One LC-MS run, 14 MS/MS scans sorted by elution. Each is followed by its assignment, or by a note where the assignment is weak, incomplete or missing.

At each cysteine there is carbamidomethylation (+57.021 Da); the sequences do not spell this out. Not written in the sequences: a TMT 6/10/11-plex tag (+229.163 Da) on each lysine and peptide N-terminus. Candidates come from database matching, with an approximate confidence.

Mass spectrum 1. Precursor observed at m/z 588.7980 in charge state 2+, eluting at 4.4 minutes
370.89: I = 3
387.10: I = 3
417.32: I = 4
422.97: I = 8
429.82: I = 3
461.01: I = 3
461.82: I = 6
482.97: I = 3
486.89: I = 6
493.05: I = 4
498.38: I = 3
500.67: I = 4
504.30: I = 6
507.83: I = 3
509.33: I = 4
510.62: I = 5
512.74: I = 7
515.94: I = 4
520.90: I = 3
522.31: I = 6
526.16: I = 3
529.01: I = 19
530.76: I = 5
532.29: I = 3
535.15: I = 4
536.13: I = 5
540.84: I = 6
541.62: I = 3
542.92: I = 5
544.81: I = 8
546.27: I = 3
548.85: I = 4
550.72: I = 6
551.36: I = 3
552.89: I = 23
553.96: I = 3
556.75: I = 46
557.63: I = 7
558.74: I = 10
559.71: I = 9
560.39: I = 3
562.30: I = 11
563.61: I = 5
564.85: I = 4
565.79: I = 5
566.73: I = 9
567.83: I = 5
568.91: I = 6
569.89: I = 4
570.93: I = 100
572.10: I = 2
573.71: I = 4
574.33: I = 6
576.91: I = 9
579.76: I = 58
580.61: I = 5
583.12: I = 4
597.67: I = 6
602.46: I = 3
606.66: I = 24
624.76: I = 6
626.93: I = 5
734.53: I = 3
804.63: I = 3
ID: none found
Measured neutral mass: 1175.581 Da

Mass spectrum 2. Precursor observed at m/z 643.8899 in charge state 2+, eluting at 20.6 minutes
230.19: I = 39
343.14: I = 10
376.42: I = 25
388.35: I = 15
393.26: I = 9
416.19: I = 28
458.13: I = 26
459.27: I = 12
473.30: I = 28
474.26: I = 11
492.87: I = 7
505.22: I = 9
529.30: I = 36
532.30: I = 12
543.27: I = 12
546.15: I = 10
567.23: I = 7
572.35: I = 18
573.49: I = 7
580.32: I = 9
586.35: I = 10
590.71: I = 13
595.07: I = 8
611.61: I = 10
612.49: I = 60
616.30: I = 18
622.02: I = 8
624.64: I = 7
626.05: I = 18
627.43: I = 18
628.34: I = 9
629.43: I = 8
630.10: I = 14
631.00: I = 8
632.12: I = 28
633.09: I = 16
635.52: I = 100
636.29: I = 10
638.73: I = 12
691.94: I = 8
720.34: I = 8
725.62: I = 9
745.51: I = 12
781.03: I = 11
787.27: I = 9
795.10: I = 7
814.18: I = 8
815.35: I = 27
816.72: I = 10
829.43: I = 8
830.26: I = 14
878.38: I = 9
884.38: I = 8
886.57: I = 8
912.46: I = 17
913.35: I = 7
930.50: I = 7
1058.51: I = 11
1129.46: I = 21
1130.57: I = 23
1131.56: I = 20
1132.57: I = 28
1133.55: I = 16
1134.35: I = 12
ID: LDNELPK
Reliability: 60%
Runners-up: something unlisted - 40%
Measured neutral mass: 1285.765 Da
Fragment assignments: 473.30 -> y2, 458.13 -> b2, 376.42 -> y1, 572.35 -> b3, 474.26 -> y2 M+1, 343.14 -> b1, 586.35 -> y3, 829.43 -> y5, 573.49 -> b3 M+1

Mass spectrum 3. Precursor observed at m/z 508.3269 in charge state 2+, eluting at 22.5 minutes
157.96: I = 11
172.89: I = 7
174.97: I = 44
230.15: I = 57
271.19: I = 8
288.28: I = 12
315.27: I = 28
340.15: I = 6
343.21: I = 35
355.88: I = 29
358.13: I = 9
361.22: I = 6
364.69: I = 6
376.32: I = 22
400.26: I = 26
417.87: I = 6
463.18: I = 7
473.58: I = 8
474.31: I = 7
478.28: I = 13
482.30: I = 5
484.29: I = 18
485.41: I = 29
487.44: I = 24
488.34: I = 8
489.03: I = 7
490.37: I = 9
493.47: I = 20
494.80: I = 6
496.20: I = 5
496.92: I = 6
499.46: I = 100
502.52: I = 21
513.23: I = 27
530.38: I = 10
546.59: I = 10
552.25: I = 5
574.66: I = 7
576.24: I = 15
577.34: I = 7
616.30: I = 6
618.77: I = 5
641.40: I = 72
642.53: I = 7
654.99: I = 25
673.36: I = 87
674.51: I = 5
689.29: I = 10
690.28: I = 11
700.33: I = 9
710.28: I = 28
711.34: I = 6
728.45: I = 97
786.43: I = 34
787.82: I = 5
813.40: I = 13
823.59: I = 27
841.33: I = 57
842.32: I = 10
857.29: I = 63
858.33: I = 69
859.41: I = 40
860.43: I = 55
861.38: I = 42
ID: LGLQSLR
Reliability: 80%
Runners-up: something unlisted - 20%
Measured neutral mass: 1014.639 Da
Fragment assignments: 499.46 -> precursor-H2O++, 728.45 -> b5, 673.36 -> y6, 641.40 -> b4, 174.97 -> y1, 343.21 -> b1, 485.41 -> a3, 315.27 -> a1, 513.23 -> b3, 400.26 -> b2, 288.28 -> y2, 157.96 -> y1-NH3, 358.13 -> y3-NH3, 271.19 -> y2-NH3, 642.53 -> b4 M+1, 616.30 -> y5, 674.51 -> y6 M+1

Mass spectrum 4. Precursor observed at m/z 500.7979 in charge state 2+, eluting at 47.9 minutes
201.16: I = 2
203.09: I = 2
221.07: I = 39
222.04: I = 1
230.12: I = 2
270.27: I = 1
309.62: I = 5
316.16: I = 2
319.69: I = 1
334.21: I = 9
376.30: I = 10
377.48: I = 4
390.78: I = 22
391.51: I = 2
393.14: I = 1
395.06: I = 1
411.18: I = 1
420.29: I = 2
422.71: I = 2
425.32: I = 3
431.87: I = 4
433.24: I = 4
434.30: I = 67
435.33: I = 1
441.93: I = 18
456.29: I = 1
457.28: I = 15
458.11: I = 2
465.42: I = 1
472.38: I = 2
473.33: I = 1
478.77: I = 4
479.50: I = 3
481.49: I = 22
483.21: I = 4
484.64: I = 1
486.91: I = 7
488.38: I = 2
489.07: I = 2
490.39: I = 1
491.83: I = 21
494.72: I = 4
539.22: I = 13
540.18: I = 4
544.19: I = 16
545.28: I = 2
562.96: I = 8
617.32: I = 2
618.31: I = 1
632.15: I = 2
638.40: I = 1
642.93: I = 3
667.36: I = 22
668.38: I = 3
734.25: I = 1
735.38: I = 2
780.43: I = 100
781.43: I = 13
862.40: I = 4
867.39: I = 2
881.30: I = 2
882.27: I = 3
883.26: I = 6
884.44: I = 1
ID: unknown
Measured neutral mass: 999.581 Da

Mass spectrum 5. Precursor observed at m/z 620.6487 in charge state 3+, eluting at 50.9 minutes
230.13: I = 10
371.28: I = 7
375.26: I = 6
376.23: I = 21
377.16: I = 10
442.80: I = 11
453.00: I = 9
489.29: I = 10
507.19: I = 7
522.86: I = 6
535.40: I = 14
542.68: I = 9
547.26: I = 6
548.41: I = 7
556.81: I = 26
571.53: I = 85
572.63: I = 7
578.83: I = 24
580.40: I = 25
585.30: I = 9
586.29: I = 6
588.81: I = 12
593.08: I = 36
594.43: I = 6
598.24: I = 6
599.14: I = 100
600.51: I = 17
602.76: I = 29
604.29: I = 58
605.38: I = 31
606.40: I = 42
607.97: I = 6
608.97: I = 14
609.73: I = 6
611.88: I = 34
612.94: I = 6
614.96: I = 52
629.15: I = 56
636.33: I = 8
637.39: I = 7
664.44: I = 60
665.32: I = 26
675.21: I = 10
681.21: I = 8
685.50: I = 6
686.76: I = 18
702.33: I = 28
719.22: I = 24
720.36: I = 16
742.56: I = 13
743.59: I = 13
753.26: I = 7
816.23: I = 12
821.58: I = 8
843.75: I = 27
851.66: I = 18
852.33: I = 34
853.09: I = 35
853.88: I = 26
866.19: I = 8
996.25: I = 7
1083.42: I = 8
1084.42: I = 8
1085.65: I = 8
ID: unidentified
Measured neutral mass: 1858.924 Da

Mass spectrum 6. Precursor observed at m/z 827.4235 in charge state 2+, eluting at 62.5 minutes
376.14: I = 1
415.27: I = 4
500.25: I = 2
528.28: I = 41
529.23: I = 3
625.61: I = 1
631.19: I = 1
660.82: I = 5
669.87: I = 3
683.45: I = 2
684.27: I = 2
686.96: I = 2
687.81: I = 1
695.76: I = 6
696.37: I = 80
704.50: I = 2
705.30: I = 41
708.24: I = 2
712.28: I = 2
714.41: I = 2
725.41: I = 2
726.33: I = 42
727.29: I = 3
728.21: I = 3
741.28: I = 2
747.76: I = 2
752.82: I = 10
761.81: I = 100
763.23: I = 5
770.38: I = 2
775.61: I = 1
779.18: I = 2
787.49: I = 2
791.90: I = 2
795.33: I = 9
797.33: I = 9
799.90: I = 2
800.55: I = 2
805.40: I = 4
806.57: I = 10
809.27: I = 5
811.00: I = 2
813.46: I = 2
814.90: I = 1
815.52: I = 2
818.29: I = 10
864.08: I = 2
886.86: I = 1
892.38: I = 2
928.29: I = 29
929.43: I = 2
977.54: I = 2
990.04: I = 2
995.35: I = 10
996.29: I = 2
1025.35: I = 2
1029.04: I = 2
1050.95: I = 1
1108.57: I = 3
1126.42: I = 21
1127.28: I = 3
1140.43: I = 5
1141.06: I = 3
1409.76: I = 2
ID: unidentified
Measured neutral mass: 1652.832 Da

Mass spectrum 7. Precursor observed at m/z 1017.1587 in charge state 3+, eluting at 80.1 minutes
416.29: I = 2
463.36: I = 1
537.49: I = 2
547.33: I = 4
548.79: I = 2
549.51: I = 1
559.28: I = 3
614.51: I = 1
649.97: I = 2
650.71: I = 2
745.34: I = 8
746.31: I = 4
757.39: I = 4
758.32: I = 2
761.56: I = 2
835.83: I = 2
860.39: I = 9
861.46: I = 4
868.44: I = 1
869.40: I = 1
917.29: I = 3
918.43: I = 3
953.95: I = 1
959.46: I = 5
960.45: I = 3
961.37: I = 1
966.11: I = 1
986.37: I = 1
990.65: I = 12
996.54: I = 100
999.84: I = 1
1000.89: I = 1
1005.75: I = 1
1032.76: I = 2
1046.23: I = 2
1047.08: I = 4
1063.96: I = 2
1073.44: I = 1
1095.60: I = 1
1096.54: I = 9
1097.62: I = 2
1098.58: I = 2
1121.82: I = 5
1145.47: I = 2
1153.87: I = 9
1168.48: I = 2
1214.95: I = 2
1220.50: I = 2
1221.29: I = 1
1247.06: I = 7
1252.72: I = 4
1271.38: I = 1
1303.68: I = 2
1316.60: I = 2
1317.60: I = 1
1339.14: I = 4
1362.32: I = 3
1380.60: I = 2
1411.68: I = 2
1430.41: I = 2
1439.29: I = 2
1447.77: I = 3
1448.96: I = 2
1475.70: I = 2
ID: VSMPICVGATAMQCM[Oxidation]AHVDGELATVR
Reliability: 75%
Runners-up: VSMPICVGATAM[Oxidation]QCMAHVDGELATVR - 15%
The fragments leave the site open.
Measured neutral mass: 3048.454 Da
Fragment assignments (top candidate): 1096.54 -> y10, 860.39 -> y8, 745.34 -> y7, 959.46 -> y9, 547.33 -> b3, 757.39 -> b5, 861.46 -> y8 M+1, 746.31 -> y7 M+1, 917.29 -> b6, 1447.77 -> b12, 559.28 -> y5, 960.45 -> y9 M+1, 1097.62 -> y10 M+1, 1448.96 -> b12 M+1, 758.32 -> b5 M+1

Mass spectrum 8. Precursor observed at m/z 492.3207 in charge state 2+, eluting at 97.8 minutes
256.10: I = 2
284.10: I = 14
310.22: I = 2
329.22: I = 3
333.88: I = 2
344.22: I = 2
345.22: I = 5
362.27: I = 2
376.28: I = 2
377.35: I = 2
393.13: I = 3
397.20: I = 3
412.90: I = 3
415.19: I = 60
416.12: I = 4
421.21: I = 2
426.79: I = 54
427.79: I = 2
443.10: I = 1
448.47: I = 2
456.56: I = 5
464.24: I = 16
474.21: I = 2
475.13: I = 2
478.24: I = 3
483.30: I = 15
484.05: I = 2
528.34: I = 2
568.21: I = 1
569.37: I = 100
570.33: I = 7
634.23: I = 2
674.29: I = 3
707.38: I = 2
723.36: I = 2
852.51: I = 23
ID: no confident match
Measured neutral mass: 982.627 Da

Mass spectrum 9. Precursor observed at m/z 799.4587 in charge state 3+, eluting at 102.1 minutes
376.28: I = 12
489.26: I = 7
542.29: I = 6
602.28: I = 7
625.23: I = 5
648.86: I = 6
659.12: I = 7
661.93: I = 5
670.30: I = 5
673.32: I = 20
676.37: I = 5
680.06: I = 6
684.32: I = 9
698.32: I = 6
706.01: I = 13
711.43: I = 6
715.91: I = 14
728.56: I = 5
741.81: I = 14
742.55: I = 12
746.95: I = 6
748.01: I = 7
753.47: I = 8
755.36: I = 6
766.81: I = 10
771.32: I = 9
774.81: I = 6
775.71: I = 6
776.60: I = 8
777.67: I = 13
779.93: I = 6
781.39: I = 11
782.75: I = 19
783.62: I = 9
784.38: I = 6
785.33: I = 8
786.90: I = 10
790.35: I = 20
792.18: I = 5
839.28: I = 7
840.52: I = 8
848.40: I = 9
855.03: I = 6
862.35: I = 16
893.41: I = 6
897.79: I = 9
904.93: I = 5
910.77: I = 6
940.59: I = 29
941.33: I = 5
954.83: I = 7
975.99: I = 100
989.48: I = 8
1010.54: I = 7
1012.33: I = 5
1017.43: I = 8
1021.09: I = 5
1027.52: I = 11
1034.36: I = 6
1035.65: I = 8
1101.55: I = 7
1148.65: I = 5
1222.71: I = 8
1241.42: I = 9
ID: LPGFQTLDHEDQIALLK
Reliability: 95%
Runners-up: nothing close
Monoisotopic mass: 2395.3517 Da
Mass error: +1.1 ppm
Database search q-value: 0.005
Measured neutral mass: 2395.354 Da
Fragment assignments: 673.32 -> y4, 862.35 -> b13++, 741.81 -> b11++, 706.01 -> y10++, 376.28 -> y1, 1027.52 -> y16++, 684.32 -> b10++, 897.79 -> b14++ or y6-NH3, 753.47 -> y11-H2O++, 489.26 -> y2, 1101.55 -> b8

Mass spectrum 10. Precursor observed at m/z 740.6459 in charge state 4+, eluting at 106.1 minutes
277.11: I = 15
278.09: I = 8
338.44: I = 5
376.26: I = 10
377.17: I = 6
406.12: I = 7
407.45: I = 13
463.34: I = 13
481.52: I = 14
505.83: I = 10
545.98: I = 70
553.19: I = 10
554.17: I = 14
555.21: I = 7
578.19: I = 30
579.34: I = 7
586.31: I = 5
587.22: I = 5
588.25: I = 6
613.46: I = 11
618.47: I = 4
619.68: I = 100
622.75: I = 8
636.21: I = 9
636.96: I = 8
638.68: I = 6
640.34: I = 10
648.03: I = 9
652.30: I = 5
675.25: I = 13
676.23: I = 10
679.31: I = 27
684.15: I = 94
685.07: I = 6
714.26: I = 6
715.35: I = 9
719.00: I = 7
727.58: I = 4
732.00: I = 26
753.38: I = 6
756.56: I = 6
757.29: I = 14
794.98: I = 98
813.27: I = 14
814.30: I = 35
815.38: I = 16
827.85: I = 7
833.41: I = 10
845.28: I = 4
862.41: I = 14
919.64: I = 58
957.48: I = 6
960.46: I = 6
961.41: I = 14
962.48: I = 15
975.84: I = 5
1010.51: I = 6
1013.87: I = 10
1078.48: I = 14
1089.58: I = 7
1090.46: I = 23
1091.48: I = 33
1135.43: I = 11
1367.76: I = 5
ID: TVNTEALMTVFHPQNLENLDSK
Reliability: 70%
Runners-up: something unlisted - 30%
Measured neutral mass: 2958.554 Da
Fragment assignments: 578.19 -> y3, 1078.48 -> b17++, 463.34 -> y2, 1135.43 -> b18++, 376.26 -> y1, 1013.87 -> b16++, 719.00 -> b11++, 1089.58 -> b8, 579.34 -> y3 M+1, 753.38 -> y11-H2O++, 756.56 -> b5-H2O, 845.28 -> b6

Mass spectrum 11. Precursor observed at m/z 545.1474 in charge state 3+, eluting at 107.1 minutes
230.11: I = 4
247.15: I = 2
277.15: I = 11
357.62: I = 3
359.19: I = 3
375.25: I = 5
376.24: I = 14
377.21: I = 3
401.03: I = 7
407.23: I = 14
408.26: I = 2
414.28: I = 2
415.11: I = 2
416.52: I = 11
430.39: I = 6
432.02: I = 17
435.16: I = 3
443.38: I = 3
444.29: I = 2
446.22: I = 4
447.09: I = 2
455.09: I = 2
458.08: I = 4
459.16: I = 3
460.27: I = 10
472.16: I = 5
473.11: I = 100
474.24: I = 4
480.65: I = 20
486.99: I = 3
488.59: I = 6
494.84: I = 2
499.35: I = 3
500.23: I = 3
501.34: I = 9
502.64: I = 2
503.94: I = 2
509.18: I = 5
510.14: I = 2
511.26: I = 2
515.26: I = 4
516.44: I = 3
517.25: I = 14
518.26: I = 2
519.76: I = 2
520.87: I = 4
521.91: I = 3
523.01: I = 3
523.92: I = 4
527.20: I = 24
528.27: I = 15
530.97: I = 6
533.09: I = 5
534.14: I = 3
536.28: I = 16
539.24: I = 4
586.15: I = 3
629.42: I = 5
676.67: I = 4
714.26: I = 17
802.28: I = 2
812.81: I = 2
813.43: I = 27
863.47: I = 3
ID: no confident match
Measured neutral mass: 1632.420 Da

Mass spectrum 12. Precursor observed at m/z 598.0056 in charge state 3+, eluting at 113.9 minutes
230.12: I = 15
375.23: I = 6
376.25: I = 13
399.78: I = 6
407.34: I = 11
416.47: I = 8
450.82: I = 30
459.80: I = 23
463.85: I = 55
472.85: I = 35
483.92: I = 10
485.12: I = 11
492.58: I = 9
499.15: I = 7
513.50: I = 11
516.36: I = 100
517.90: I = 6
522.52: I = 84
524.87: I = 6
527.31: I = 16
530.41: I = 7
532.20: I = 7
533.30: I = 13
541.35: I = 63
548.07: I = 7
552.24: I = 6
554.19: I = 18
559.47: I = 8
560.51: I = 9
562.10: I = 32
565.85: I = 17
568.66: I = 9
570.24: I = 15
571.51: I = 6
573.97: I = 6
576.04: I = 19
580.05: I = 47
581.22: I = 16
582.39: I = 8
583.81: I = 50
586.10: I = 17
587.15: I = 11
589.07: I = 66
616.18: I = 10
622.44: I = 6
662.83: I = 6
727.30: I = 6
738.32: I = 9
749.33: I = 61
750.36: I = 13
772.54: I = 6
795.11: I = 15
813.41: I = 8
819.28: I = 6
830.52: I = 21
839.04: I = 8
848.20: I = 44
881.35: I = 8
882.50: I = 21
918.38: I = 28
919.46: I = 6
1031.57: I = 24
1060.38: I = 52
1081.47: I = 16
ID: unassigned
Measured neutral mass: 1790.995 Da

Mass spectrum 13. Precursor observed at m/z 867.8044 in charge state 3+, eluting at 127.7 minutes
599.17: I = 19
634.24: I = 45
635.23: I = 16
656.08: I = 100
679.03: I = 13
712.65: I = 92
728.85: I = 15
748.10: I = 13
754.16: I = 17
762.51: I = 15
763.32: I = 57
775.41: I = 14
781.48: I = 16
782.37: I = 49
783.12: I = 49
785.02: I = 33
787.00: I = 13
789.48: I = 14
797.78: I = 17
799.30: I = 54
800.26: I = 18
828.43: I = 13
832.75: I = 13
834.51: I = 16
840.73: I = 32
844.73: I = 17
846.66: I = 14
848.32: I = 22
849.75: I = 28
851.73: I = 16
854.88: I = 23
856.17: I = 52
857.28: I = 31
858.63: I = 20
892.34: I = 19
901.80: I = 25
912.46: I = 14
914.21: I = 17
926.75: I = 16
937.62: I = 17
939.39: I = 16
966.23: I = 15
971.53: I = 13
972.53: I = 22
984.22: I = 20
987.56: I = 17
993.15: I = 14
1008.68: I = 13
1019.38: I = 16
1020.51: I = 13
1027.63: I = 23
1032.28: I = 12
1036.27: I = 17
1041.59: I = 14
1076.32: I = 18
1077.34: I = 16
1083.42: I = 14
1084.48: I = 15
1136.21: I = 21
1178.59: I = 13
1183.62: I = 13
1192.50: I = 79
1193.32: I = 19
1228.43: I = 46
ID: unassigned
Measured neutral mass: 2600.391 Da

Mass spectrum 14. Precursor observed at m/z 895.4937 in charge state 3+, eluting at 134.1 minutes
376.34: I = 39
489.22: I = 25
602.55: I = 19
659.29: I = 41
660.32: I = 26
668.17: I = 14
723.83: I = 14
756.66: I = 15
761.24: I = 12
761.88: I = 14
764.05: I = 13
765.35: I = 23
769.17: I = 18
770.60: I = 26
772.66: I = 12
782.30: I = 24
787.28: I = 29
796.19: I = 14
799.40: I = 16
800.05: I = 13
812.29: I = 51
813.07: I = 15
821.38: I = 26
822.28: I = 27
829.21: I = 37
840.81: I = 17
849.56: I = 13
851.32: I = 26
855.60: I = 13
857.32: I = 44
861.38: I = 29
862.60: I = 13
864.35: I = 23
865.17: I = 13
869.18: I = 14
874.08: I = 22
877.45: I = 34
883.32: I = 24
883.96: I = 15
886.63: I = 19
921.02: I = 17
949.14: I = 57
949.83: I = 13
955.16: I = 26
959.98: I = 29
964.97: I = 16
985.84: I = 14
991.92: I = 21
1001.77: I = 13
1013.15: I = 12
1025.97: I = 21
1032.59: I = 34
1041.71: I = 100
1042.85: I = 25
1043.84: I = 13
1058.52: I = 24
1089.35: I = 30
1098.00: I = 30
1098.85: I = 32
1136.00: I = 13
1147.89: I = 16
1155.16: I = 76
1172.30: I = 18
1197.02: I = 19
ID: no peptide assigned
Measured neutral mass: 2683.459 Da

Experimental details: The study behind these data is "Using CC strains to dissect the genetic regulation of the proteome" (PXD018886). Species of origin: Mus musculus. Liver proteomes from male and female mice of 58 Collaborative Cross inbred strains were profiled to study genetic and sex regulation of protein abundance and map protein QTLs. Samples were multiplexed in twelve TMT11plex sets with a pooled reference channel, each fractionated before LC-MS/MS. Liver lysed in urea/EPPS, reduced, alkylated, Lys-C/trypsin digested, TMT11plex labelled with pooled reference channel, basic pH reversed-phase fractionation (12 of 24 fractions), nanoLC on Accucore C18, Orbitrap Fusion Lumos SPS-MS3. The sample: material: liver; strain: Collaborative Cross inbred strains (mixed); mixed: 10 Collaborative Cross mice of both sexes plus pooled reference channel. Digestion of the proteins employed trypsin. Note that the data were acquired on Orbitrap Fusion Lumos with CID fragmentation. Fragment tolerance: 0.5 m/z.